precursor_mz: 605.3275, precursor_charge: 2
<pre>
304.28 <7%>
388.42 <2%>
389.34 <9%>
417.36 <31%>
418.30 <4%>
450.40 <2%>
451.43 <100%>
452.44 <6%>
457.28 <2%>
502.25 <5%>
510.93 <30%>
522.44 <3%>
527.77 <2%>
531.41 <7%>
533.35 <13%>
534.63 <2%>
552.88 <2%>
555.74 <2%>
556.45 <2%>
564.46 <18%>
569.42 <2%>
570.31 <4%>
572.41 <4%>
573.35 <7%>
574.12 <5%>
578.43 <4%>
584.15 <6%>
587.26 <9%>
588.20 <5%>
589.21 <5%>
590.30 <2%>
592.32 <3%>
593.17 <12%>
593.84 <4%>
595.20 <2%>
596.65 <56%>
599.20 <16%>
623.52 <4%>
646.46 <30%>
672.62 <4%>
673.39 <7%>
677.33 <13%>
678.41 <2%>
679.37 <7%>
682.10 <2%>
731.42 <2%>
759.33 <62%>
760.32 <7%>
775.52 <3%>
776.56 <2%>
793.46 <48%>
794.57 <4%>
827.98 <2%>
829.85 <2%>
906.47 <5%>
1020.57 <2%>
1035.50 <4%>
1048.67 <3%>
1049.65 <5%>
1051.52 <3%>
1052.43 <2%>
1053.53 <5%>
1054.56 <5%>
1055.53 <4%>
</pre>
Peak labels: y1 at 451.43 | y2 at 564.46 | y3 at 679.37 | y4 at 793.46 | y6 at 1020.57 | y6^2 at 510.93 | b2 at 304.28 | b3 at 417.36 | b4 at 531.41 | b5 at 646.46 | b6 at 759.33 | y4-18 at 775.52 | a3 at 389.34 | parent-18^2 at 596.65 | b3 13C at 418.30 | y1 13C at 452.44 | b6 13C at 760.32 | y4 13C at 794.57
Potential peptides:
1) [Acetyl]-M[Oxidation]NINDLK[TMTpro]	99%
Mods: acetylation on the N-terminus, oxidation on M1 and a TMTpro tag on K7
Error: +0.7 ppm
Backbone bonds with an ion: 6 of 6
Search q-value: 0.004
Source protein: UDP-N-acetylhexosamine pyrophosphorylase (UAP1, Q16222)
Residues: 1-7
Species: Homo sapiens
Neutral mass: 1208.640 Da
Stretches of unproven order: none

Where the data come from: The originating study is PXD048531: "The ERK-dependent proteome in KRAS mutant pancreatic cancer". The sample derives from Homo sapiens. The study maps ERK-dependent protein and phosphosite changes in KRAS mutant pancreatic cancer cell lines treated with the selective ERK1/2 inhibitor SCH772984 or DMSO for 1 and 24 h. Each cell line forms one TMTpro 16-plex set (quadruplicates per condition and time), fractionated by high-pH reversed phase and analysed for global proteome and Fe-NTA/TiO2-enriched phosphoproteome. Sample details: material: cultured cells; health: pancreatic ductal adenocarcinoma (KRAS mutant); extract: total peptides (global proteome); multiplexed conditions: SCH772984 1 uM vs vehicle (DMSO), 1 h and 24 h; fraction: 8. Digestion protease: trypsin. Fragmentation: CID; instrument: Orbitrap Fusion Lumos. Fragment masses are of low resolution, good to about 0.5 m/z.